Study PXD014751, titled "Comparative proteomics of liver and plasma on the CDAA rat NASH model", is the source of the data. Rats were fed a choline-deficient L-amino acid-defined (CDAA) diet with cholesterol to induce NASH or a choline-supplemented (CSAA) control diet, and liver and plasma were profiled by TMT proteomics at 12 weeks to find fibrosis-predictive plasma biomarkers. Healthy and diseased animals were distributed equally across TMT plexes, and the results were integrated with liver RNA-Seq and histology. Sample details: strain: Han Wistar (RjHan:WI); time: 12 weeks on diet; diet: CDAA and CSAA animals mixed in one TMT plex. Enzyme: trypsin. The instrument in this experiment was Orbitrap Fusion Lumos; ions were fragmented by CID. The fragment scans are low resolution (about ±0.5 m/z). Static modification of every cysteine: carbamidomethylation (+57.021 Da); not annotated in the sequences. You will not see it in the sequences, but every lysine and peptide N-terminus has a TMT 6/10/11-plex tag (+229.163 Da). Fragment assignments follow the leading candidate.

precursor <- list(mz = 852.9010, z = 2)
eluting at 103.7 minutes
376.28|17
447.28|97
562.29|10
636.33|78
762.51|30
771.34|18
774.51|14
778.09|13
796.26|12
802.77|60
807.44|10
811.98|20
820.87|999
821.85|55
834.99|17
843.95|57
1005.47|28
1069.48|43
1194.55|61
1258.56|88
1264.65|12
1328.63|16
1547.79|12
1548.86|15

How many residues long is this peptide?
Length: 11 residues.

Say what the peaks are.
y1+ +K	376.28
y2+ +A	447.28
y3+ +D	562.29
y7+	1069.48
b4+	636.33
b5+ +C	796.26
b9+	1258.56
p-H2O++	843.95

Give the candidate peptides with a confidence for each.
1. FSGDCAM[Oxidation]EDAK [near certain]

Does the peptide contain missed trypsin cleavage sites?
Zero missed sites.

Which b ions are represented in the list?
b4, b5 and b9.